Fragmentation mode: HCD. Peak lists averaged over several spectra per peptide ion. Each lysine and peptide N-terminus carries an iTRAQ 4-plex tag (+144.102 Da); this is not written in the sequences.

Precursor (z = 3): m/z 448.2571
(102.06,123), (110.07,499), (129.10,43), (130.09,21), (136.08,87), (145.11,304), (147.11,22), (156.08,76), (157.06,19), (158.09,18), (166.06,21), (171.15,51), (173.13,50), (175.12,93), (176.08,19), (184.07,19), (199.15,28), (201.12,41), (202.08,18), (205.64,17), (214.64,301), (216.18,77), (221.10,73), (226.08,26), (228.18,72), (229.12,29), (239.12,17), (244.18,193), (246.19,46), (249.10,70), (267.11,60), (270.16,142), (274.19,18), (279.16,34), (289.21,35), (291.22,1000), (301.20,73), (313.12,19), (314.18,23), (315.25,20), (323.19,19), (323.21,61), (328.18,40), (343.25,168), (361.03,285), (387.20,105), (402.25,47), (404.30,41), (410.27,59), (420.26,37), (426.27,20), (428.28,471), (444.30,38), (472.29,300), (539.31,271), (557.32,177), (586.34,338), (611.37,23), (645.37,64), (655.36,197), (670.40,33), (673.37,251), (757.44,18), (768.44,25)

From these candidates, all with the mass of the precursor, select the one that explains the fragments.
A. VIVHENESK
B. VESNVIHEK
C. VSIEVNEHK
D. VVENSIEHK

The answer is VVENSIEHK, option D.

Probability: 99%
Fragment ions: immonium E at 102.06; immonium H at 110.07; whole tag at 145.11; int. SI-CO at 173.13; int. NS-H2O at 184.07; int. SI at 201.12; int. NS at 202.08; y2 2+ at 214.64; a1 at 216.18; int. VE at 229.12; int. EH-CO at 239.12; b1 at 244.18; int. EH-H2O at 249.10; int. EH at 267.11; y3-H2O 2+ at 270.16; y1-NH3 at 274.19; y3 2+ at 279.16; y1 at 291.22; a2 at 315.25; b2 at 343.25; y2-H2O at 410.27; y2 at 428.28; a3 at 444.30; b3 at 472.29; y3-H2O at 539.31; y3 at 557.32; b4 at 586.34; a5 at 645.37; b5-H2O at 655.36; y4 at 670.40; b5 at 673.37; y5 at 757.44; b6-H2O at 768.44